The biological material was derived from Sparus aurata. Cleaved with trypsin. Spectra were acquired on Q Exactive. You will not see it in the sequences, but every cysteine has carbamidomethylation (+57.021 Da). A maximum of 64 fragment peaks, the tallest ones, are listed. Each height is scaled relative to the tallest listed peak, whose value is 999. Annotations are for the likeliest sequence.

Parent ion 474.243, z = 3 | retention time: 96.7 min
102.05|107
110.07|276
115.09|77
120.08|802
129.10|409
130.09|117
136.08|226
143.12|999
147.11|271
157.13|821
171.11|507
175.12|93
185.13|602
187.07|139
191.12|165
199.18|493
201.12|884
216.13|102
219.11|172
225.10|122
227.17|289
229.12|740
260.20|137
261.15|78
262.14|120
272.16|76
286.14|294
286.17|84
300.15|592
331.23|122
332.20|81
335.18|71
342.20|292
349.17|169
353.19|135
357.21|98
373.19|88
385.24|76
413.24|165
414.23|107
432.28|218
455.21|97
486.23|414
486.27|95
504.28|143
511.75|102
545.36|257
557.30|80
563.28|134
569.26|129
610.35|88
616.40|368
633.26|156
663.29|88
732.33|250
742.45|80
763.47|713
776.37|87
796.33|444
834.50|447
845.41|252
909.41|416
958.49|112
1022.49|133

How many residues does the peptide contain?
12 residues.

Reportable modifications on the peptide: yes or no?
Yes, it carries oxidation on M8.

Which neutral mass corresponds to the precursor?
1419.707 Da, calculated as (m/z − 1.00728) × 3.

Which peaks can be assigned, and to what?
{"262.14": "y2", "349.17": "y3", "486.23": "y4", "633.26": "y5", "796.33": "y6", "909.41": "y7", "455.21": "y7++", "1022.49": "y8", "511.75": "y8++", "171.11": "b2", "286.14": "b3", "569.26": "y5-CH4SO", "732.33": "y6-CH4SO", "845.41": "y7-CH4SO", "958.49": "y8-CH4SO", "143.12": "a2", "300.15": "int. ADL", "335.18": "int. HSK-H2O", "342.20": "int. DLL", "353.19": "int. HSK", "413.24": "int. ADLL", "110.07": "H immonium", "136.08": "Y immonium"}

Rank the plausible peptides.
VADLLLYM(ox)HSKD
Estimated probability: 99%